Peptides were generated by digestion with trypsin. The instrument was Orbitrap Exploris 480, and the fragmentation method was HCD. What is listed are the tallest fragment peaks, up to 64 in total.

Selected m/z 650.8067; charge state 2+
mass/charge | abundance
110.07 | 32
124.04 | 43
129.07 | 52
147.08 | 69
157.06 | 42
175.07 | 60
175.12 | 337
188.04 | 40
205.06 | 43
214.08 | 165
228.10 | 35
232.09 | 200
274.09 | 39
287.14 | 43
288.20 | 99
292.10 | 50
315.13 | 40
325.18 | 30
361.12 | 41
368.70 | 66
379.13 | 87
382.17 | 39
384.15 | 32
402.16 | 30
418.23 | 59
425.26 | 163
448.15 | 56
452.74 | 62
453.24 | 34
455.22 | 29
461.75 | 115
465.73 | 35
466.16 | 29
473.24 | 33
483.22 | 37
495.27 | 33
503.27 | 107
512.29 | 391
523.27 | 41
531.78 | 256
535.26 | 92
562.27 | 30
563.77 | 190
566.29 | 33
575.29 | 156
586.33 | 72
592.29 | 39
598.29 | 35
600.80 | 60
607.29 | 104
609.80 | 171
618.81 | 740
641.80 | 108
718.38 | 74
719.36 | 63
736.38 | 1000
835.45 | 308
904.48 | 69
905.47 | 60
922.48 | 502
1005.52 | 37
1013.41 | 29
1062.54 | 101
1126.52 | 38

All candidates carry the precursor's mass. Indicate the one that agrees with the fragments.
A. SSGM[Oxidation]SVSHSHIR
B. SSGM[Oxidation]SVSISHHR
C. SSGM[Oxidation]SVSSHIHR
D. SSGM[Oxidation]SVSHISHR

A fits best. Matched fragment ions of the b and y series: 18 for A, 14 for B, 15 for C and 15 for D.

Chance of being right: 99%
Interpreted peaks: y1 175.12, y2 288.20, y3 425.26, y4 512.29, y6 736.38, y6^2 368.70, y7 835.45, y7^2 418.23, y8 922.48, y8^2 461.75, y9^2 535.26, y10^2 563.77, y11^2 607.29, b2 175.07, b3 232.09, b4 379.13, b5 466.16, b10 1013.41, y4-NH3 495.27, y6-H2O 718.38, y6-NH3 719.36, y8-H2O 904.48, y8-NH3 905.47, y8-H2O^2 452.74, y8-NH3^2 453.24, y9-CH4SO 1005.52, y9-CH4SO^2 503.27, y10-CH4SO 1062.54, y10-CH4SO^2 531.78, y11-CH4SO^2 575.29, y11-H2O^2 598.29, b2-H2O 157.06, b3-H2O 214.08, b4-CH4SO 315.13, b4-H2O 361.12, b5-CH4SO 402.16, b5-H2O 448.15, a2 147.08, precursor-CH4SO^2 618.81, precursor-H2O^2 641.80, GM[Oxidation] internal 205.06, SGM[Oxidation]-H2O internal 274.09, SGM[Oxidation] internal 292.10, H immonium 110.07